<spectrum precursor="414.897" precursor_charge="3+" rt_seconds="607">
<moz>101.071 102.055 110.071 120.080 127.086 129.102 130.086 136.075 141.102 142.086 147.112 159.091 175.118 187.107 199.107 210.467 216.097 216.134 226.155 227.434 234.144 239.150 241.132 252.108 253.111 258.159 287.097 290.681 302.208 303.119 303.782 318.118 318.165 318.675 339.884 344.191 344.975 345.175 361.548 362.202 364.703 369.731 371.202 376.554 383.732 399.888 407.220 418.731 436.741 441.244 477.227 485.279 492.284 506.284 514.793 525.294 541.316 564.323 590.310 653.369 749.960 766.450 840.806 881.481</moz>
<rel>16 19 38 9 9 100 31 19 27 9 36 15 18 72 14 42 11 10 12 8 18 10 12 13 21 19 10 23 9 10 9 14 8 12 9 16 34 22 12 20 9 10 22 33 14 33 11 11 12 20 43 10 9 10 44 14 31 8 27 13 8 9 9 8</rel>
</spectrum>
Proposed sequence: DVRPK(+57.02)LDQSK (confidence 0.75)
Fragment matches:
- 147.112: y1+
- 234.144: y2+
- 362.202: y3+
- 477.227: y4+
- 590.310: y5+
- 436.741: y7++
- 514.793: y8++
- 564.323: y9++
- 376.554: y9+++
- 371.202: b3+
- 653.369: b5+
- 766.450: b6+
- 383.732: b6++
- 881.481: b7+
- 441.244: b7++
- 129.102: y1-H2O+
- 130.086: y1-NH3+
- 216.134: y2-H2O+
- 344.191: y3-H2O+
- 345.175: y3-NH3+
- 506.284: y8-NH3++
- 318.675: b5-NH3++
- 187.107: a2+
- 101.071: immonium Q

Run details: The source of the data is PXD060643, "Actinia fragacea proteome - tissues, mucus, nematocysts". The sample comes from Actinia fragacea. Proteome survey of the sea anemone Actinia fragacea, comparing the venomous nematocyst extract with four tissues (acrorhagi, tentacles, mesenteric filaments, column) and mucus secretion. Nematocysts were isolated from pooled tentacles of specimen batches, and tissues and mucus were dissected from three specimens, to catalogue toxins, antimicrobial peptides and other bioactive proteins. Sample details: extract: SDT buffer protein extract, trypsin digest. enzyme=trypsin. Instrument: Q Exactive HF (fragmentation by HCD).